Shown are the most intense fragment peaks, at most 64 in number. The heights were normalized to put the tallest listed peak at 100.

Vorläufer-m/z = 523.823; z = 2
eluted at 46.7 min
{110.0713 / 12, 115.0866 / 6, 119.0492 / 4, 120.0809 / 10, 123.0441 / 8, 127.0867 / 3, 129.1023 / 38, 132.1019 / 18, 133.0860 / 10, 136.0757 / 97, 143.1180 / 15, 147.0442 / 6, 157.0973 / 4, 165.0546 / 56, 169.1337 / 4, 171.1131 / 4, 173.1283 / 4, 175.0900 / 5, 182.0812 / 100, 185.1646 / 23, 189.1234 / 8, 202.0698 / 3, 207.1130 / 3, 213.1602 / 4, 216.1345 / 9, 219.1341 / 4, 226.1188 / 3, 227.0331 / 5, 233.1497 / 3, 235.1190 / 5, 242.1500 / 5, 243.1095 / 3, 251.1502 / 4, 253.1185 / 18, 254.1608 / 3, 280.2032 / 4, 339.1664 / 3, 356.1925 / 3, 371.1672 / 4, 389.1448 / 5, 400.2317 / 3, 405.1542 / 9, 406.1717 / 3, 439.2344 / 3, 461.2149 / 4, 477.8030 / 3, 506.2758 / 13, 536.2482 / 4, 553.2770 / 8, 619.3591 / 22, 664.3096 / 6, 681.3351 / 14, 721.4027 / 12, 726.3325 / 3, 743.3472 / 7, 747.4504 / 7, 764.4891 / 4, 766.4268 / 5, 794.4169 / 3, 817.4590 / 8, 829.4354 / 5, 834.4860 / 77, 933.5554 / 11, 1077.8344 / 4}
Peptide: IVSKLMRSL
Reliability: confident, 99%
Lower-ranked matches: none close
PTMs: none
Chemical formula: C46H87N13O12S
Theoretical neutral mass: 1045.6318 Da
Cleavages seen: 7 of 8
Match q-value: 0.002
Protein match: tRNA (guanine(37)-N(1))-methyltransferase (TRMT5, Q32P41)
Residues: 105-113
Protein's organism: Homo sapiens
Precursor neutral mass: 1045.631 Da
Order taken from the database: M6-R7
Fragment annotation:
y1 132.10
a2 185.16
b2 213.16
y2 219.13
y4 506.28
y5 619.36
y6 747.45
y7-NH3 817.46
y7 834.49
y8 933.56

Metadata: Sample source (organism): Homo sapiens. Recorded for this sample: material: lung tumor tissue; clinical group: non-small cell lung carcinoma; extract: MHC class I immunoprecipitation (W6/32), eluted peptides. Enzyme field: none; sample not digested. MS used: orbitrap.